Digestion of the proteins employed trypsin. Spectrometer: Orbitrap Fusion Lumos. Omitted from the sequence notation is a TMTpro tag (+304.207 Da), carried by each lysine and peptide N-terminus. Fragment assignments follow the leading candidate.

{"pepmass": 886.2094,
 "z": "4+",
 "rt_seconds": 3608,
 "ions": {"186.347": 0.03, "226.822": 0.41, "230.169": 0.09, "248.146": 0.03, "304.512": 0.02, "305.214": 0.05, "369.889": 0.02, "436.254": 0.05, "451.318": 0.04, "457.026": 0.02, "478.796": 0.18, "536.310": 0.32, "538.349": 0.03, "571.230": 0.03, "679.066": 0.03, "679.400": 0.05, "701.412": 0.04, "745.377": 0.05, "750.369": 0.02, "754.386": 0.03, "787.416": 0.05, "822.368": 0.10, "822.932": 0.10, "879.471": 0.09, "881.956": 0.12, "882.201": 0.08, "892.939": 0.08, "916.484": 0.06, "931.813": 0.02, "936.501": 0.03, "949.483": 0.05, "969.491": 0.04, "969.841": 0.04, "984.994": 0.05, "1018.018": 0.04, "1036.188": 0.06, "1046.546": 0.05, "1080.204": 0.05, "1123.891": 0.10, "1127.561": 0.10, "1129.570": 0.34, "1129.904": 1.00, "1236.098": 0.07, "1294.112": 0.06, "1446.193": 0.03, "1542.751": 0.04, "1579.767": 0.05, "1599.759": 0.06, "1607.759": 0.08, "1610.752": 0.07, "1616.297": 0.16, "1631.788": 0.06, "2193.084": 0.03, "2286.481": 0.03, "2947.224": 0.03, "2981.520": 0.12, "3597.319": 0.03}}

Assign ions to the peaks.
305.214: whole tag | 436.254: b1 | 451.318: y1 | 478.796: y5^2 | 536.310: y6^2 | 538.349: y2 | 701.412: y3 | 745.377: y10-18^2 | 750.369: b4 | 754.386: y10^2 | 787.416: b9^2 | 822.932: b10^2 | 879.471: b11^2 | 881.956: prec-17^4 | 882.201: prec-17^4 isotope | 892.939: y12^2 | 936.501: b12^2 | 949.483: y13^2 | 969.491: y20^3 | 984.994: y14^2 | 1018.018: b13^2 | 1036.188: y22^3 | 1046.546: b14^2 | 1236.098: b17^2

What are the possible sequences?
- MAENNGGYKAINYGYTDDRVYSK (high)

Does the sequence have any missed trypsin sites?
Missed cleavage count: 2; located after K9 and R19.

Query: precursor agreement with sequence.
That is an error of -1.2 ppm, since the calculated m/z is 886.2105.

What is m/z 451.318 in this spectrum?
For m/z 451.318, the assignment is y1: the last residue (K), charge 1+.

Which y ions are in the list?
y1, y2, y3, y5, y6, y10, y12, y13, y14, y20 and y22.